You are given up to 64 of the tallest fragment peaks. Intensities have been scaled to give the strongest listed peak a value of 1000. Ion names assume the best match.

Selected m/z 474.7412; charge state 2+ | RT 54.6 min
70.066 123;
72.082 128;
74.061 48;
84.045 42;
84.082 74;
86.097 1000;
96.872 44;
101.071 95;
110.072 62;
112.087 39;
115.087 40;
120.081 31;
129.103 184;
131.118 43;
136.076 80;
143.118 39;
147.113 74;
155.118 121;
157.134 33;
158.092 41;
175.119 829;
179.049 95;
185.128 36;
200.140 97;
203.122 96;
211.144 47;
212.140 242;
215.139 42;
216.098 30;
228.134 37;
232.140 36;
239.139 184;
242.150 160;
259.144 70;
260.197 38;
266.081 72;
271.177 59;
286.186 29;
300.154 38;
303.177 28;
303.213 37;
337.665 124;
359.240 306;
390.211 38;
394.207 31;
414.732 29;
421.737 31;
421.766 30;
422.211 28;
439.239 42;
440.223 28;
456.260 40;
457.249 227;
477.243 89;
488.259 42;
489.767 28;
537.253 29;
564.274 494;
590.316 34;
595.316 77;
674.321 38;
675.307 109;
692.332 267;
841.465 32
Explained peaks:
ion	m/z
y1+ +R	175.119
y2+ +Q	303.177
y3+ +S	390.211
y4+ +S	477.243
y5+ +S	564.274
y6+ +Q	692.332
y1-NH3+	158.092
y6-H2O+	674.321
y6-NH3+	675.307
y6-H2O++	337.665
y7-H2O++	394.207
b2-H2O+	239.139
int QS	216.098
int IQ	242.150
immonium T	74.061
immonium Q-NH3	84.045
immonium L/I	86.097
immonium Q	101.071
immonium R-NH3	112.087
Leading candidate: (ac)-TIQSSSQR
Chance of being right: 99%
Molecular formula: C37H65N13O16; Precursor mass error: +0.7 ppm; Matched intensity: 54%; Backbone bonds with an ion: 6 of 7; Precursor neutral mass: 947.468 Da; Order taken from the database: T1-I2

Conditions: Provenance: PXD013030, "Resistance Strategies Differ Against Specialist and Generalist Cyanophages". Conditions of this sample: organism: Synechococcus; treatment: cyanophage infection. Digest: trypsin. Acquisition: HCD on Q Exactive.